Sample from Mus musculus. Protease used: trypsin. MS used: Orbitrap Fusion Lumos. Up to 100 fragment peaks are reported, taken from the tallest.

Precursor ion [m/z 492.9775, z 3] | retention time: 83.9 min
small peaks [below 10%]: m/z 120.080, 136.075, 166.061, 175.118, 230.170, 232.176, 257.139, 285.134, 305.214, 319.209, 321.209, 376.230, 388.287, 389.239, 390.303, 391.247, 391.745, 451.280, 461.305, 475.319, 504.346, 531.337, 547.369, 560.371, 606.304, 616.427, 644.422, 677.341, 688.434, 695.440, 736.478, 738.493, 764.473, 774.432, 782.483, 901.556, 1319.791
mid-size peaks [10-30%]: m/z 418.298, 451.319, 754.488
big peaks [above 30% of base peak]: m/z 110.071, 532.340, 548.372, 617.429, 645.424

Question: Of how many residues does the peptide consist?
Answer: Peptide length = 8 residues.

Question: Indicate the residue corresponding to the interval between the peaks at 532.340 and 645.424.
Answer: Gap 113.084: leucine or isoleucine (L/I), residue mass 113.084.

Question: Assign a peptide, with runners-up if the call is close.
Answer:
1. [TMTpro]-LGGLHFPK[TMTpro] - 99%

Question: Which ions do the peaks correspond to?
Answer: 110.071 (imm. H), 120.080 (imm. F), 257.139 (int. HF-CO), 285.134 (int. HF), 305.214 (intact tag), 390.303 (a1), 391.745 (b5²⁺), 418.298 (b1), 451.319 (y1), 475.319 (b2), 504.346 (a3), 532.340 (b3), 548.372 (y2), 617.429 (a4), 645.424 (b4), 695.440 (y3), 754.488 (a5), 764.473 (b5-H2O), 782.483 (b5)